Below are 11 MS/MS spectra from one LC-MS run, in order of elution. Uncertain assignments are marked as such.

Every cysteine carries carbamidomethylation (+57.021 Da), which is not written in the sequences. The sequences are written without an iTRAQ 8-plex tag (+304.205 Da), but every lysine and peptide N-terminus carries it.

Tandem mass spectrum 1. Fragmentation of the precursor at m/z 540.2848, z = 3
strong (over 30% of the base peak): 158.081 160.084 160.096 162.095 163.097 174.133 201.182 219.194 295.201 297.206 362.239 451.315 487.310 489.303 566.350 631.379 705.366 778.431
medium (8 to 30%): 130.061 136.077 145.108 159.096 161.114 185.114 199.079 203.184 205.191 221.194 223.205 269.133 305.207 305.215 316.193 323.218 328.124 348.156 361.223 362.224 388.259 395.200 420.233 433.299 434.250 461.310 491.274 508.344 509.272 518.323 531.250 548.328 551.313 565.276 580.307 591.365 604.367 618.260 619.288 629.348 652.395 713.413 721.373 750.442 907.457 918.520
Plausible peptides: no reliable match

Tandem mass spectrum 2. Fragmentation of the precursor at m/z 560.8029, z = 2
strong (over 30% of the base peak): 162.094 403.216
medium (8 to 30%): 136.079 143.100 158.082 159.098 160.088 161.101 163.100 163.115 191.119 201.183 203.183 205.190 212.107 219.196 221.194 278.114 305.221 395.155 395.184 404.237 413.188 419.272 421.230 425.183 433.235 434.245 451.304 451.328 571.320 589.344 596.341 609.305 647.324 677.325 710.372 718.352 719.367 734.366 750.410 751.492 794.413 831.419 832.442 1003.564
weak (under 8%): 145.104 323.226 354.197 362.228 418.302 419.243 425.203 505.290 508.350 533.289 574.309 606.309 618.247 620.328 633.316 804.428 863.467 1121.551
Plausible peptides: no peptide assigned

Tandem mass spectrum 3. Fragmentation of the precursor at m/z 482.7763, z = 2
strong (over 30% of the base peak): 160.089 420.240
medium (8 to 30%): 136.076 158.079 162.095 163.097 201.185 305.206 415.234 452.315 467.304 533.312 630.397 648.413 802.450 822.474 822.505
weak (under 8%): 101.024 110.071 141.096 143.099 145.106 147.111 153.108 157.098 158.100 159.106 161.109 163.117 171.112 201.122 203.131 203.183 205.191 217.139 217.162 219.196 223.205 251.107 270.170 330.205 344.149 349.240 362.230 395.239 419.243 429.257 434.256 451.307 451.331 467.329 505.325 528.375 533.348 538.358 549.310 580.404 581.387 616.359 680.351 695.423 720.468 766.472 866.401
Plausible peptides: no confident match

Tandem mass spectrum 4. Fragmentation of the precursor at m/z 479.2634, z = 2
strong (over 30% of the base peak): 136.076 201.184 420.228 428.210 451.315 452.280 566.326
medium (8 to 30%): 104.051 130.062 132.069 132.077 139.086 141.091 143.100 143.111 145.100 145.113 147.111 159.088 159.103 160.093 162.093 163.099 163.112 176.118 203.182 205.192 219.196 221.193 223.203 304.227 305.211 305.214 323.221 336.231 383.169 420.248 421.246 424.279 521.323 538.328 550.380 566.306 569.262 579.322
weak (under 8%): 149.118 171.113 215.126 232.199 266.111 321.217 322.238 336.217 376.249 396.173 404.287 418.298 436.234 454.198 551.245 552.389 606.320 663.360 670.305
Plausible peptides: unidentified

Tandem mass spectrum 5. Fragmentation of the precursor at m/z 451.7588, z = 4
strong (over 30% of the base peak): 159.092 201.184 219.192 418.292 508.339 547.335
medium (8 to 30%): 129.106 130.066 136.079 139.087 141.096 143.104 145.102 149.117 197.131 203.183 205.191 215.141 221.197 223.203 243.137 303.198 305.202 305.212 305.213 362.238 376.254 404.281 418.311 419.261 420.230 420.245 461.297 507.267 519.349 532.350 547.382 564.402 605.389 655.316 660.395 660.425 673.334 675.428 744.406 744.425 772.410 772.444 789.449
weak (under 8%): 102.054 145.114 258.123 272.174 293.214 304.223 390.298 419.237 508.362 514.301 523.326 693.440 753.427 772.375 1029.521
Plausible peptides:
1) GVAGAVRSESASRPR (speculative)
Fragment matches: whole tag 305.21; b1 362.24; b5 660.40; b3 532.35; b2 461.30; Imm-E 102.05; y2 272.17

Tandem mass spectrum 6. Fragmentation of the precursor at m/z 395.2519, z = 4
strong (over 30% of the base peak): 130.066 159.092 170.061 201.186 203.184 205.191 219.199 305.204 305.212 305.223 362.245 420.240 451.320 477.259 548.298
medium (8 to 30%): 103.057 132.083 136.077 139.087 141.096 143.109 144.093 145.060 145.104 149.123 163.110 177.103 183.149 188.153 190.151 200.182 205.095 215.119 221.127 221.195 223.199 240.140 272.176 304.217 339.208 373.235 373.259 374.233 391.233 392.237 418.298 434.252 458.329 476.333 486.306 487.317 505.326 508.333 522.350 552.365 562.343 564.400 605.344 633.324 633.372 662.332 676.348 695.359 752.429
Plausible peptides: no peptide assigned

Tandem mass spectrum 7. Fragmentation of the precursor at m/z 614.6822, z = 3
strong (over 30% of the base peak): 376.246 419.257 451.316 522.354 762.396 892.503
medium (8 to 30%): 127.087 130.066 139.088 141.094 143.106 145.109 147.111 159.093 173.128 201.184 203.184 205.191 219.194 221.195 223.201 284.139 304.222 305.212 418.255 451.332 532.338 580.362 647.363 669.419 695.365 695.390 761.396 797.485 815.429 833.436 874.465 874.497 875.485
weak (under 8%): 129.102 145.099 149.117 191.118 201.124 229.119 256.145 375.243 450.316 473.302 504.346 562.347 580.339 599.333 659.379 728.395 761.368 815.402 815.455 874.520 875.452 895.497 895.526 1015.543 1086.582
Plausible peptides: unassigned

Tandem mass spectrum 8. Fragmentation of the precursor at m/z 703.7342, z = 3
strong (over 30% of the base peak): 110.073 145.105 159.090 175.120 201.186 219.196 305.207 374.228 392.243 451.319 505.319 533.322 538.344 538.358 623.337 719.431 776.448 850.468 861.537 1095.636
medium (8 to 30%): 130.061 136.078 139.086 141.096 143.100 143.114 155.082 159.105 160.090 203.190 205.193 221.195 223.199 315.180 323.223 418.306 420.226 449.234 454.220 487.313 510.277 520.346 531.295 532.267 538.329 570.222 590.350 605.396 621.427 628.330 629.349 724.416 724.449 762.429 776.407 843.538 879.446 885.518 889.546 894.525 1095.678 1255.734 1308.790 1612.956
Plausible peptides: unknown

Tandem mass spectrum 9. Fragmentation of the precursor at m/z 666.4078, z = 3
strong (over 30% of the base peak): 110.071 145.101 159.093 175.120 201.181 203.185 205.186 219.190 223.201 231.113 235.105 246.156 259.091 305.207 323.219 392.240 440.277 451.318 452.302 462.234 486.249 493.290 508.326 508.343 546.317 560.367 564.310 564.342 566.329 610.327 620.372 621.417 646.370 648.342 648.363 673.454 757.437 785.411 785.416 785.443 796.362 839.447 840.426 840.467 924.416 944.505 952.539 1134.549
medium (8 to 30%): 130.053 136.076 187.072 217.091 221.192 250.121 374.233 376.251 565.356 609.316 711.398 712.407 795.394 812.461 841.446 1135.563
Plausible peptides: not identified

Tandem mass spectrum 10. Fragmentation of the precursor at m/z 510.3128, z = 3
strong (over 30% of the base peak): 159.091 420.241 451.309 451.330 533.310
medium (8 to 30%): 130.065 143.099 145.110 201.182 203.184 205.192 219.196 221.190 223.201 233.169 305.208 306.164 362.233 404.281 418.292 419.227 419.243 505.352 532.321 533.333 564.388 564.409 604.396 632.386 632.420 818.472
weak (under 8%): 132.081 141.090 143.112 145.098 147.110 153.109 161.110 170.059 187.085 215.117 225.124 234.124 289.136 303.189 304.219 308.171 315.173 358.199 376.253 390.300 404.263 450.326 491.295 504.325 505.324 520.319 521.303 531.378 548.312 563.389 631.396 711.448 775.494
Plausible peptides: not identified

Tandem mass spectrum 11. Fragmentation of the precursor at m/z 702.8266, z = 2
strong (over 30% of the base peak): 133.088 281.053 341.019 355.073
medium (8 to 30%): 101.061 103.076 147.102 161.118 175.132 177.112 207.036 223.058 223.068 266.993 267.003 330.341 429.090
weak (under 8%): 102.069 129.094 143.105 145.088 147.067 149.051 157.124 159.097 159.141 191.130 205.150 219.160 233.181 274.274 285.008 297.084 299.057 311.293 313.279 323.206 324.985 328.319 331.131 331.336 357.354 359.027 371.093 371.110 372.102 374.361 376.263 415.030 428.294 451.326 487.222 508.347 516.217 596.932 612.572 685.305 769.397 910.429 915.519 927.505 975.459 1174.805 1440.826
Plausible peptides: unassigned

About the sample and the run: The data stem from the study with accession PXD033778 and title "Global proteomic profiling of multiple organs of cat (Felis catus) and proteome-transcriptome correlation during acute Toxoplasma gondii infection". The sample under study is from Felis catus. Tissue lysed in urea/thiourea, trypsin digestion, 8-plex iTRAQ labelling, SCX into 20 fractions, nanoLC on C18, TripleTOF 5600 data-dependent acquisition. The sample: time: 7 days post-infection. Digest: trypsin. Acquired on TripleTOF 5600.